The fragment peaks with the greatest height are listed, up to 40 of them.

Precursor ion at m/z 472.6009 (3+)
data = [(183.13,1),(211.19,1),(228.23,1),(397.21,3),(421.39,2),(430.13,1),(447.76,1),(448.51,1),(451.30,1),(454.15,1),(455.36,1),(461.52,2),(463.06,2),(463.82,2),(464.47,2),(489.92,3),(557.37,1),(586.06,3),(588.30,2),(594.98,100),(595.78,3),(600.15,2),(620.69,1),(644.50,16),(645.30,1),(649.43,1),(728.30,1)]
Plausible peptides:
- KVPIHLQSSHNR (very high, 99%)
Formula: C61H102N22O17; Cleavages seen: 3 of 11; From protein: dihydropyrimidinase (BEMITA_LOCUS10538, A0A9P0AHJ5)
Assigned peaks:
397.21 y10+++
489.92 y8++
594.98 y10++
644.50 y11++

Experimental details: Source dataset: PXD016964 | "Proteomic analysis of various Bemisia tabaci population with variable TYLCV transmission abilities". The sample derives from Bemisia tabaci. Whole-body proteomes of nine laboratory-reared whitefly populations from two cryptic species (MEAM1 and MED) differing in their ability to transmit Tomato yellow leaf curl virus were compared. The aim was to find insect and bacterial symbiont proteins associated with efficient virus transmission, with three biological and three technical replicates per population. Experimental condition: material: whole adult insects; medium: cotton seedlings. Proteolysis: trypsin. Acquisition was done on LTQ Orbitrap Velos. Expect fragment mass errors of up to 0.5 m/z.